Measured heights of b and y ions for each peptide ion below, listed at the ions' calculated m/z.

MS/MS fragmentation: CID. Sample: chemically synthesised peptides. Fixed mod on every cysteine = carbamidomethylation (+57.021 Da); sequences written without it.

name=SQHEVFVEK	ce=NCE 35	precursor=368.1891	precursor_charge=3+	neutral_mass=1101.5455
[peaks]
m/z 147.113 | height 150 | annotation y1
m/z 177.082 | height 12 | annotation b3++
m/z 188.116 | height 67 | annotation y3++
m/z 216.098 | height 45 | annotation b2
m/z 241.603 | height 48 | annotation b4++
m/z 261.650 | height 420 | annotation y4++
m/z 276.155 | height 193 | annotation y2
m/z 291.138 | height 377 | annotation b5++
m/z 311.184 | height 38 | annotation y5++
m/z 353.157 | height 108 | annotation b3
m/z 364.672 | height 1 | annotation b6++
m/z 375.224 | height 530 | annotation y3
m/z 414.206 | height 45 | annotation b7++
m/z 444.235 | height 447 | annotation y7++
m/z 478.727 | height 145 | annotation b8++
m/z 482.199 | height 122 | annotation b4
m/z 508.264 | height 41 | annotation y8++
m/z 522.292 | height 999 | annotation y4
m/z 581.268 | height 270 | annotation b5
m/z 621.361 | height 42 | annotation y5
m/z 728.336 | height 58 | annotation b6
m/z 750.403 | height 8 | annotation y6
m/z 827.405 | height 18 | annotation b7
m/z 887.462 | height 1 | annotation y7

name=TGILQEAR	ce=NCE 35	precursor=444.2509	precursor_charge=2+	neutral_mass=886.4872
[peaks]
m/z 159.076 | height 79 | annotation b2
m/z 175.119 | height 37 | annotation y1
m/z 246.156 | height 126 | annotation y2
m/z 252.132 | height 4 | annotation y4++
m/z 272.160 | height 371 | annotation b3
m/z 308.674 | height 37 | annotation y5++
m/z 365.216 | height 228 | annotation y6++
m/z 375.199 | height 242 | annotation y3
m/z 385.245 | height 166 | annotation b4
m/z 393.727 | height 19 | annotation y7++
m/z 503.257 | height 640 | annotation y4
m/z 513.303 | height 67 | annotation b5
m/z 616.341 | height 999 | annotation y5
m/z 642.346 | height 51 | annotation b6
m/z 713.383 | height 25 | annotation b7
m/z 729.425 | height 123 | annotation y6
m/z 786.447 | height 36 | annotation y7

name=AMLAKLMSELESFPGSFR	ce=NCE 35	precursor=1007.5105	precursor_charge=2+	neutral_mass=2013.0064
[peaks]
m/z 316.169 | height 65 | annotation b3
m/z 322.187 | height 20 | annotation y2
m/z 387.206 | height 54 | annotation b4
m/z 409.219 | height 141 | annotation y3
m/z 466.241 | height 82 | annotation y4
m/z 488.254 | height 34 | annotation b9++
m/z 515.301 | height 119 | annotation b5
m/z 520.264 | height 56 | annotation y9++
m/z 544.796 | height 39 | annotation b10++
m/z 563.294 | height 984 | annotation y5
m/z 609.317 | height 55 | annotation b11++
m/z 628.301 | height 289 | annotation y11++
m/z 628.385 | height 289 | annotation b6
m/z 652.833 | height 40 | annotation b12++
m/z 693.822 | height 40 | annotation y12++
m/z 710.362 | height 488 | annotation y6
m/z 726.367 | height 41 | annotation b13++
m/z 750.364 | height 46 | annotation y13++
m/z 759.426 | height 482 | annotation b7
m/z 797.394 | height 686 | annotation y7
m/z 803.404 | height 118 | annotation b15++
m/z 814.411 | height 397 | annotation y14++
m/z 846.458 | height 171 | annotation b8
m/z 846.920 | height 171 | annotation b16++
m/z 849.930 | height 253 | annotation y15++
m/z 920.455 | height 58 | annotation b17++
m/z 926.437 | height 727 | annotation y8
m/z 971.992 | height 423 | annotation y17++
m/z 975.500 | height 689 | annotation b9
m/z 1039.521 | height 424 | annotation y9
m/z 1088.584 | height 273 | annotation b10
m/z 1168.563 | height 287 | annotation y10
m/z 1217.627 | height 266 | annotation b11
m/z 1255.595 | height 825 | annotation y11
m/z 1304.659 | height 238 | annotation b12
m/z 1386.636 | height 999 | annotation y12
m/z 1451.727 | height 486 | annotation b13
m/z 1499.720 | height 702 | annotation y13
m/z 1548.780 | height 44 | annotation b14
m/z 1605.802 | height 294 | annotation b15
m/z 1627.815 | height 117 | annotation y14
m/z 1692.833 | height 5 | annotation b16
m/z 1698.852 | height 21 | annotation y15
m/z 1811.936 | height 5 | annotation y16
m/z 1839.902 | height 177 | annotation b17

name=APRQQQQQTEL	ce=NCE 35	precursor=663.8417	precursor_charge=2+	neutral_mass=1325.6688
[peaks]
m/z 261.145 | height 39 | annotation y2
m/z 291.161 | height 16 | annotation b5++
m/z 325.198 | height 69 | annotation b3
m/z 355.191 | height 7 | annotation b6++
m/z 362.192 | height 205 | annotation y3
m/z 419.220 | height 86 | annotation b7++
m/z 453.257 | height 106 | annotation b4
m/z 483.249 | height 235 | annotation b8++
m/z 490.251 | height 93 | annotation y4
m/z 533.773 | height 351 | annotation b9++
m/z 581.315 | height 418 | annotation b5
m/z 598.294 | height 999 | annotation b10++
m/z 618.309 | height 137 | annotation y5
m/z 628.323 | height 247 | annotation y10++
m/z 709.374 | height 298 | annotation b6
m/z 746.368 | height 37 | annotation y6
m/z 837.433 | height 260 | annotation b7
m/z 874.427 | height 49 | annotation y7
m/z 965.491 | height 460 | annotation b8
m/z 1002.485 | height 53 | annotation y8
m/z 1066.539 | height 124 | annotation b9
m/z 1158.586 | height 25 | annotation y9

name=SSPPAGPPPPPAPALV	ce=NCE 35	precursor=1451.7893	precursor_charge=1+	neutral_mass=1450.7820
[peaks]
m/z 470.297 | height 1 | annotation y5
m/z 567.350 | height 11 | annotation y6
m/z 594.288 | height 1 | annotation b7
m/z 664.403 | height 77 | annotation y7
m/z 691.341 | height 5 | annotation b8
m/z 761.456 | height 175 | annotation y8
m/z 788.394 | height 12 | annotation b9
m/z 858.508 | height 203 | annotation y9
m/z 885.446 | height 10 | annotation b10
m/z 955.561 | height 318 | annotation y10
m/z 982.499 | height 4 | annotation b11
m/z 1012.583 | height 81 | annotation y11
m/z 1053.536 | height 123 | annotation b12
m/z 1083.620 | height 9 | annotation y12
m/z 1150.589 | height 7 | annotation b13
m/z 1180.672 | height 30 | annotation y13
m/z 1221.626 | height 40 | annotation b14
m/z 1277.725 | height 999 | annotation y14
m/z 1334.710 | height 109 | annotation b15
m/z 1364.757 | height 9 | annotation y15

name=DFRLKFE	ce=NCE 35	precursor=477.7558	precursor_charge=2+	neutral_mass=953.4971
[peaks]
m/z 148.060 | height 24 | annotation y1
m/z 263.103 | height 5 | annotation b2
m/z 295.129 | height 147 | annotation y2
m/z 330.695 | height 3 | annotation b5++
m/z 346.708 | height 59 | annotation y5++
m/z 404.229 | height 171 | annotation b6++
m/z 419.204 | height 23 | annotation b3
m/z 420.242 | height 999 | annotation y6++
m/z 423.224 | height 14 | annotation y3
m/z 532.288 | height 20 | annotation b4
m/z 536.308 | height 16 | annotation y4
m/z 660.383 | height 229 | annotation b5
m/z 692.409 | height 31 | annotation y5
m/z 807.451 | height 26 | annotation b6
m/z 839.477 | height 1 | annotation y6

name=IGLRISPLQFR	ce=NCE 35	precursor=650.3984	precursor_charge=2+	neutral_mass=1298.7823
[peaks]
m/z 277.195 | height 5 | annotation b5++
m/z 284.197 | height 34 | annotation b3
m/z 320.711 | height 2 | annotation b6++
m/z 322.187 | height 72 | annotation y2
m/z 330.695 | height 10 | annotation y5++
m/z 369.237 | height 31 | annotation b7++
m/z 374.211 | height 8 | annotation y6++
m/z 430.753 | height 4 | annotation y7++
m/z 440.298 | height 365 | annotation b4
m/z 450.246 | height 75 | annotation y3
m/z 489.808 | height 58 | annotation b9++
m/z 508.804 | height 167 | annotation y8++
m/z 553.382 | height 90 | annotation b5
m/z 563.330 | height 74 | annotation y4
m/z 563.343 | height 74 | annotation b10++
m/z 565.346 | height 92 | annotation y9++
m/z 593.856 | height 119 | annotation y10++
m/z 640.414 | height 284 | annotation b6
m/z 660.383 | height 461 | annotation y5
m/z 737.467 | height 42 | annotation b7
m/z 747.415 | height 999 | annotation y6
m/z 850.551 | height 398 | annotation b8
m/z 860.499 | height 985 | annotation y7
m/z 978.609 | height 559 | annotation b9
m/z 1125.678 | height 249 | annotation b10
m/z 1129.684 | height 4 | annotation y9
m/z 1186.705 | height 1 | annotation y10